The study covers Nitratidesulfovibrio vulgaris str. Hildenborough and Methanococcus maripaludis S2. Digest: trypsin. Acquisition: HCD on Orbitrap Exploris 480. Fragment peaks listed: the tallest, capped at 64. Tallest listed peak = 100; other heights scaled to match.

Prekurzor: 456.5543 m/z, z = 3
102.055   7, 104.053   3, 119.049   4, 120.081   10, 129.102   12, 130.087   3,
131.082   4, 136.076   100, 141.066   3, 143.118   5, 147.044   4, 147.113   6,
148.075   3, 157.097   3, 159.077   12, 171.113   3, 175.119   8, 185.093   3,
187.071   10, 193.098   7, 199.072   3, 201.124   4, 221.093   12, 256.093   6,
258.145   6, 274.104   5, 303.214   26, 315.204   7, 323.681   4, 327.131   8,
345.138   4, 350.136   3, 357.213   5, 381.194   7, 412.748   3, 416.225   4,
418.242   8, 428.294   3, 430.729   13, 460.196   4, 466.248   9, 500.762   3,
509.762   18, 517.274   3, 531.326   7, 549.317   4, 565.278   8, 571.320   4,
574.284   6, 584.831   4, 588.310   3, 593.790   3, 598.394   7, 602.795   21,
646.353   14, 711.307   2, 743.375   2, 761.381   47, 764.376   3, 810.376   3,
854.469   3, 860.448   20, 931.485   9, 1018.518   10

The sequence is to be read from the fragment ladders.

Precursor m/z = 456.5543, charge = 3+, neutral mass = 1366.641 Da.

y-ion series, C-terminus onward, starting at 19.018 (water plus a proton):
y1 175.119: +156.101 = R
y2 303.214: +128.095 = K
y3 418.242: +115.028 = D
y4 531.326: +113.084 = L/I
y5 646.353: +115.027 = D
y6 761.381: +115.028 = D
y7 860.448: +99.067 = V
y8 931.485: +71.037 = A
y9 1018.518: +87.033 = S
Subtracting the last y ion from MH+: 349.13 = a gap consistent with W + Y

b ladder from the N-terminus, baseline proton = 1.007:
b2 221.093: +220.086 = a gap consistent with G + Y
b3 350.136: +129.043 = E

Combined: (220.086 Da)ESAVDDLDKR. These steps give only the mass of each gap. Read L as L or I.

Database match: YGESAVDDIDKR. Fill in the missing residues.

YG weighs 220.085, for the gap of 220.086.
Whole peptide: calculated 1366.636 Da, measured 1366.641.

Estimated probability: 99%
Matched peaks:
y1 175.119
y2 303.214
y3 418.242
y4 531.326
y5 646.353
y5++ 323.681
y6 761.381
y6++ 381.194
y7 860.448
y7++ 430.729
y8 931.485
y8++ 466.248
y9 1018.518
y9++ 509.762
y10++ 574.284
y11++ 602.795
b2 221.093
b3 350.136
y6-H2O 743.375
y9-H2O++ 500.762
y10-H2O++ 565.278
y11-H2O++ 593.790
a2 193.098
int(SA-CO) 131.082
int(SA-H2O) 141.066
int(AV-CO) 143.118
int(SA) 159.077
int(AV) 171.113
int(GE) 187.071
int(GES-H2O) 256.093
int(SAV) 258.145
int(GES) 274.104
int(IDK) 357.213
Imm-E 102.055
Imm-Y 136.076